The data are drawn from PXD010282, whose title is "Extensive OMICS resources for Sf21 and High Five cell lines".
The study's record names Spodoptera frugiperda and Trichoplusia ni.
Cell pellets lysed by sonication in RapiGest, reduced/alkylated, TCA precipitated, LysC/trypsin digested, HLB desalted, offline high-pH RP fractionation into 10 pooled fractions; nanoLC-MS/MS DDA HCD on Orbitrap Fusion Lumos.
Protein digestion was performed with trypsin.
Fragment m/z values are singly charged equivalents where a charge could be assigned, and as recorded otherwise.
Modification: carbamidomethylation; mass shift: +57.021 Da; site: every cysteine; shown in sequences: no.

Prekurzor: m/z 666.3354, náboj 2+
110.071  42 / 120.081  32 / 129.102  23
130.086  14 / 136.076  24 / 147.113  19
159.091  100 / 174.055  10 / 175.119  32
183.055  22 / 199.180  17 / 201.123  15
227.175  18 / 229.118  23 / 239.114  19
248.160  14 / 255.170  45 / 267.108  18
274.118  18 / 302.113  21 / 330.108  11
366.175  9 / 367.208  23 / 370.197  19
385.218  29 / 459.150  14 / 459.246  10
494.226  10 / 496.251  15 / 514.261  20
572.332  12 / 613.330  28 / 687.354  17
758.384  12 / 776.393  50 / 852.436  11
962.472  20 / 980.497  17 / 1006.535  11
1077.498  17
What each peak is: 159.091 (W immonium) | 776.393 (y6) | 255.170 (b2) | 110.071 (H immonium) | 385.218 (y3) | 613.330 (y5) | 136.076 (Y immonium) | 129.102 (y1-18) | 367.208 (y3-18) | 229.118 (int(LD)) | 302.113 (int(DW)) | 962.472 (y7) | 514.261 (y4) | 239.114 (int(HT)) | 147.113 (y1) | 370.197 (b3) | 274.118 (int(DW-28)) | 227.175 (a2) | 267.108 (int(EH)) | 1077.498 (y8) | 201.123 (int(LD-28)) | 496.251 (y4-18) | 248.160 (y2) | 130.086 (y1-17) | 758.384 (y6-18) | 366.175 (int(VEH))
Call: [Formyl]-ILDWYVEHTK
Match probability: 90%
Alternatives: -
Chemical formula: C63H90N14O18
Mass error: +0.4 ppm
Explained intensity: 75%
Bonds covered: 8 of 9
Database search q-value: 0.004
Order not fixed by the main ion series: I1-L2